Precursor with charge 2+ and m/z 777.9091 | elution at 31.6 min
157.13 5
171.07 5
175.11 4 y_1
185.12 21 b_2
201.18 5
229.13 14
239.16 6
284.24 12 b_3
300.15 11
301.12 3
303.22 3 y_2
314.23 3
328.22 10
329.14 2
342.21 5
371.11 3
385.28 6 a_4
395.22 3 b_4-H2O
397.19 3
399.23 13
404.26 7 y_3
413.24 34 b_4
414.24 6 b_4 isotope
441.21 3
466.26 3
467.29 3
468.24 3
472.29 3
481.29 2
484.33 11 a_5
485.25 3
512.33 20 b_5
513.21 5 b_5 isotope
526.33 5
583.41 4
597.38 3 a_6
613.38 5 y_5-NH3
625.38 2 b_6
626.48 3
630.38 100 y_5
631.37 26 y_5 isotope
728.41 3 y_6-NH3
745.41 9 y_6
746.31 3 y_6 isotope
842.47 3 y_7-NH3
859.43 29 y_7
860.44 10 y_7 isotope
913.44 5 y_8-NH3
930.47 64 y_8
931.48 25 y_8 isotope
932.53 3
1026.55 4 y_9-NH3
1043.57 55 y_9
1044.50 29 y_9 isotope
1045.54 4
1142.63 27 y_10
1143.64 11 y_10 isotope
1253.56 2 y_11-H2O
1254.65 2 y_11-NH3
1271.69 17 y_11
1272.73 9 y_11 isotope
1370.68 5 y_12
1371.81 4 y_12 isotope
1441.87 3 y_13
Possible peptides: {"IAVEVIANDPETQR": "very high"}
Mods: none
Explained intensity: 82%
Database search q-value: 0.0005
Precursor neutral mass: 1553.804 Da

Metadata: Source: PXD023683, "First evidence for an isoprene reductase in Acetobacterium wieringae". Sample conditions: organism: enrichment culture (Acetobacterium wieringae and Comamonas sp.); material: cells; medium: H2/bicarbonate minimal medium; treatment: isoprene; time: 10 days. Enzymatic digestion was performed using trypsin. MS/MS on Orbitrap Fusion Lumos, fragmentation by HCD. The fragment scans are low resolution (about ±0.5 m/z).